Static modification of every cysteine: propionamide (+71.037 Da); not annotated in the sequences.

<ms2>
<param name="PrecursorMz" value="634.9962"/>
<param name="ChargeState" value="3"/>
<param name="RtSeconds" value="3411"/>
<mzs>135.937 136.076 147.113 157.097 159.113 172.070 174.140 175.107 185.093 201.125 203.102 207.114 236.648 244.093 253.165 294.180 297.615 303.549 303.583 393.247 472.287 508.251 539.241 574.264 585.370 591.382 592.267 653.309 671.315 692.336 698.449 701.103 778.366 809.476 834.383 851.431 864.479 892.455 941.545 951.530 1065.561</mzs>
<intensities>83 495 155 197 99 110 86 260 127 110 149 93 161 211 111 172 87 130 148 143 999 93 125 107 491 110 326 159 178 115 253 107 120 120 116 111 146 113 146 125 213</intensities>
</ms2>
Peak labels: 472.287 [y4] | 236.648 [y4(2+)] | 585.370 [y5] | 698.449 [y6] | 941.545 [y8] | 508.251 [b4] | 671.315 [b5] | 834.383 [b6] | 539.241 [b8(2+)] | 809.476 [y7-NH3] | 653.309 [b5-H2O] | 201.125 [int. IS] | 244.093 [int. QD] | 136.076 [Y immonium]
Call: EQHLYYQDQLLPISR - 0.99
Formula: C86H131N23O26; Matched intensity: 49%; Observed mass: 1901.967 Da; Residues whose order the peaks leave open: E1-L4, P12-R15

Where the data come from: In terms of species, the sample is from Bos taurus. Experimental condition: strain: German Holstein; material: kidney cortex and medulla; medium: total mixed ration, 15% crude protein. Proteolysis: trypsin. Recorded on Q Exactive HF.